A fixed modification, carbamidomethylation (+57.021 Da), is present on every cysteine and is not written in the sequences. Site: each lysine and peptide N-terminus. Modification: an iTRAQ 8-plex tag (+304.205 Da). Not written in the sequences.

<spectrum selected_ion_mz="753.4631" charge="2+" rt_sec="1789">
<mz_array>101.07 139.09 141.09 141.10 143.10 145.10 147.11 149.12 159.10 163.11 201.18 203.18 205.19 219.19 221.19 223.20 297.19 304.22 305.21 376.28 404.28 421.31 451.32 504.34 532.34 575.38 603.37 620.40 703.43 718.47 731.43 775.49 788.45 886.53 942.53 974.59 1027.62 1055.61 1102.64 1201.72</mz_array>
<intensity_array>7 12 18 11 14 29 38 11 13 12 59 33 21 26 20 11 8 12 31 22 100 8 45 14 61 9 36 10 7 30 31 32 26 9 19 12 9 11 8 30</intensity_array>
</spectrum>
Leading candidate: VQAQGPGLK
Certainty: very strong
Mods: only the fixed ones
Molecular formula: C53[13C]14H116N18[15N]2O18
Theoretical neutral mass: 1504.9187 Da
Precursor error: -4.7 ppm
Share of listed intensity explained: 57%
Cleavages seen: 7 of 8
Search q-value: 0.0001
Residues the ladder does not order: P6-G7
Interpreted peaks: Q immonium at 101.07, intact tag at 305.21, a1 at 376.28, b1 at 404.28, y1 at 451.32, a2 at 504.34, b2 at 532.34, a3 at 575.38, b3 at 603.37, a4 at 703.43, y4 at 718.47, b4 at 731.43, y5 at 775.49, b5 at 788.45, y6-NH3 at 886.53, b7 at 942.53, y7 at 974.59, a8 at 1027.62, b8 at 1055.61, y8 at 1102.64

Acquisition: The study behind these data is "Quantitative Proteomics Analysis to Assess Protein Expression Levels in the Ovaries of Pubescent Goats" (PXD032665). Species: Capra hircus. The sample: strain: Anhui white goat; material: ovary; itraq mix: prepubertal and pubertal ovaries. Enzymatic digestion was performed using trypsin. Instrument: Q Exactive HF.